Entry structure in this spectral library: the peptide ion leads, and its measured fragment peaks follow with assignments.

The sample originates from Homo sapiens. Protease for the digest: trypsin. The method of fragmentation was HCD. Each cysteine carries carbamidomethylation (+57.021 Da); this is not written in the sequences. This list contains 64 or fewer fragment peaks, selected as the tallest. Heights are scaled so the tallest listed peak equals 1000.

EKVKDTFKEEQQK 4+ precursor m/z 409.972
830.450,27 = b7-H2O
789.412,64 = y6
672.845,58 = b11-H2O(2+)
661.321,133 = y5
643.310,56 = y5-H2O
640.835,51 = y10(2+)
617.331,65
608.816,70 = b10-H2O(2+)
576.784,210 = y9(2+)
568.770,24 = y9-NH3(2+)+i
568.273,23 = y9-NH3(2+)
544.294,22 = b9-H2O(2+)
535.290,51
532.275,68 = y4
519.269,148 = y8(2+)
491.917,26
468.748,137 = y7(2+)
467.303,29 = b4-H2O
460.578,72 = y11(3+)
460.233,29 = y7-NH3(2+)
454.909,26 = b11(3+)
448.900,48
427.560,25 = y10(3+)
421.882,72
405.719,666 = precursor-NH3(4+)
405.469,1000 = precursor-H2O(4+)
404.446,25
401.216,257
400.966,319
396.961,57
396.710,110
395.210,51 = y6(2+)
392.708,62
392.456,55
388.198,24
386.699,43 = y6-NH3(2+)
386.203,94 = y3-NH3
385.219,54 = y3-H2O
373.455,23
339.205,134 = b3-H2O
333.188,22
328.194,23
324.968,133
321.194,67
305.994,73
295.014,78
291.668,202 = b5-H2O(2+)
282.662,62
258.146,71 = b2
257.162,24 = y2-H2O
240.136,223 = b2-H2O
234.154,22 = b4-H2O(2+)
222.125,66
221.130,60
205.087,58
195.114,84
189.089,25
149.024,118
147.114,86 = y1
132.103,140
130.087,83 = y1-NH3
129.103,821 = y1-H2O
129.067,28
120.082,86 = immonium F
Assignment confidence: 99%

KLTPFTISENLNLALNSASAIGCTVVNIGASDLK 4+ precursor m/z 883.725
1543.877,86
1542.816,104
1471.788,51 = b13
1446.751,102 = y14
1358.707,152 = b12
1335.672,141
1333.682,545 = y13
1316.659,100 = y13-NH3
1276.642,136 = y12
1244.674,131 = b11
1224.656,57
1141.597,53
1131.610,277 = b10
1116.627,265 = y11
1085.597,103
1017.544,148 = b9
1016.546,146
1015.579,322 = y10
1003.505,48
947.527,48
916.514,935 = y9
911.500,215
888.500,60
817.443,818 = y8
802.483,158
801.494,250 = b7
789.381,52
736.916,87
711.364,51
704.395,102
703.403,334 = y7
688.397,127 = b6
671.329,167
658.345,52 = y13-H2O(2+)
657.326,120
590.317,1000 = y6
587.347,53 = b5
558.252,122
544.272,50
533.292,163 = y5
527.246,116
526.266,130
462.260,193 = y4
444.207,111 = internal-ISEN
413.175,54
375.222,111 = y3
346.177,62 = internal-TPF
343.237,326 = b3
331.126,142 = internal-SEN
328.166,101 = internal-TPF-H2O
325.188,84
325.114,92
315.166,56 = internal-LNS
313.188,105 = internal-VVN
299.172,120 = internal-NLA
299.135,120
297.156,58 = internal-LNS-H2O
294.183,51 = b5(2+)
282.180,47
260.198,268 = y2
245.129,51 = internal-PF
244.165,59
244.094,53 = internal-EN
242.150,99 = internal-AIG
Assignment confidence: 99%

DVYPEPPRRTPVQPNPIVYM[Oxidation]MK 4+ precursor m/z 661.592
1175.609,76
1062.531,134
1061.521,64
1044.546,39
1003.039,41
921.510,78
899.464,125 = y7+2i
898.464,124 = y7+i
897.460,110 = y7
873.951,434 = b15(2+)
871.976,39
833.464,47 = y7-CH4SO
810.422,462 = y20(3+)
805.406,44
800.403,47 = y6
789.089,288
778.418,41
767.403,231 = y13(2+)
766.903,204
756.067,443 = y19(3+)
752.903,77
750.392,39
735.071,200
734.731,129
687.319,267 = y5
685.373,179
680.703,102 = y17(3+)
671.380,49
659.707,55
652.357,96
623.322,107 = y5-CH4SO
599.330,45
596.842,52
588.250,102 = y4
579.823,38
579.004,44
572.325,58
524.256,43 = y4-CH4SO
511.605,63
449.235,75 = y7(2+)
425.188,47 = y3
341.220,44
278.154,70 = y2
260.196,88
244.166,37
215.103,297 = b2
213.160,44 = internal-IV
212.104,47 = internal-PN
211.144,51 = internal-PI
201.123,54
187.108,1000 = a2
185.165,47 = internal-IV-CO
183.150,97 = internal-PI-CO
173.130,47
169.098,41
147.113,240 = y1
142.087,64
136.076,766 = immonium Y
130.087,107 = y1-NH3
129.103,168 = y1-H2O
127.087,53
120.081,106
110.072,71
102.055,39 = immonium E
Assignment confidence: 85%
Close rivals: DVYPEPPRRTPVQPNPIVYMM[Oxidation]K (prob. 15%)